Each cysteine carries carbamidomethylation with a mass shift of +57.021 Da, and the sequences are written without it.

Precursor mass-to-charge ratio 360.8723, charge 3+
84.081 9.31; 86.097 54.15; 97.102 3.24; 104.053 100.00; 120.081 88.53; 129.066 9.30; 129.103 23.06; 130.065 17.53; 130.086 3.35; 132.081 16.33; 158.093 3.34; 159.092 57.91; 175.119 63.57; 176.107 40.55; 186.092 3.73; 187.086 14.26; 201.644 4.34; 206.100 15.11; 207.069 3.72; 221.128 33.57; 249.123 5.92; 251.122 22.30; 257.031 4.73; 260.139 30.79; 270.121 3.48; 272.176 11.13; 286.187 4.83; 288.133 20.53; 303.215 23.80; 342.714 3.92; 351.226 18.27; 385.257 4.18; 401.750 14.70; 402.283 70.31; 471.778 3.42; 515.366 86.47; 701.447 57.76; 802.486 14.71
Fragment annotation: y1 +R at 175.12; y2 +K at 303.22; y3 +V at 402.28; y3++ at 201.64; y4 +L at 515.37; y5 +W at 701.45; y5++ at 351.23; y6 +T at 802.49; y6++ at 401.75; y1-NH3 at 158.09; y2-NH3 at 286.19; y3-NH3 at 385.26; y5-NH3++ at 342.71; a2 at 251.12; internal-FT-CO at 221.13; internal-FT at 249.12; internal-TW-CO at 260.14; internal-TW at 288.13; imm K-NH3 at 84.08; imm L/I at 86.10; imm M at 104.05; imm F at 120.08; imm W at 159.09
Top candidate: MFTWLVKR
Confidence: possible, 50%
Close rivals: MFTWIVKR, possible, 50%
Mass alone cannot separate the I and L versions.
Neutral mass: 1079.595 Da

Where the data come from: Biological source: Dreissena polymorpha. Digest: trypsin. Note that the instrument was Q Exactive.